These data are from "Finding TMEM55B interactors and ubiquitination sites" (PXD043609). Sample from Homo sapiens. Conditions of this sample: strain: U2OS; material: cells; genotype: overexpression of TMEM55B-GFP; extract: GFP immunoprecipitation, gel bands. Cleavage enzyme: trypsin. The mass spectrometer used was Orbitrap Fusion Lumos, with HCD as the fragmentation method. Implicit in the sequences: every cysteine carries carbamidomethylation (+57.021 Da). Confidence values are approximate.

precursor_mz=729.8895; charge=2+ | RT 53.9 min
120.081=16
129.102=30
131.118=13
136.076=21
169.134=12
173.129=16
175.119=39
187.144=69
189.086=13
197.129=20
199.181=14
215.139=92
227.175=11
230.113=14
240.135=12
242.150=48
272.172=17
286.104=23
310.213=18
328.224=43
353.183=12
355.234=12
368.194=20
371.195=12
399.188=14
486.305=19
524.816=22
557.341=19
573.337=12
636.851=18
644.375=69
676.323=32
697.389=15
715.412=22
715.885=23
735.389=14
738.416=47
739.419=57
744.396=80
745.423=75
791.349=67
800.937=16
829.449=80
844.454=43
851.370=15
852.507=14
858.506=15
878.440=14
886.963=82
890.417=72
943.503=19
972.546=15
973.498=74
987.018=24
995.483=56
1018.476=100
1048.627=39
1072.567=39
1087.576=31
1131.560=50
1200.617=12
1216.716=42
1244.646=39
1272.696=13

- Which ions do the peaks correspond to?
  175.12 -> y1 | 187.14 -> a2 | 197.13 -> b2-H2O | 215.14 -> b2 | 310.21 -> b3-H2O | 328.22 -> b3 | 355.23 -> internal-LLQ | 676.32 -> y5 | 791.35 -> y6 | 890.42 -> y7 | 1018.48 -> y8 | 1131.56 -> y9 | 1244.65 -> y10

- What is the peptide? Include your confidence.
  TILLQVDQNCVR [0.99]

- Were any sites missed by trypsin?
  No site was missed.

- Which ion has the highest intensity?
  m/z 1018.476 is identified as y8, representing the last 8 residues (QVDQNCVR), charge 1+.

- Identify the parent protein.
  UV radiation resistance-associated gene protein (UVRAG, Q9P2Y5), residues 177 to 188.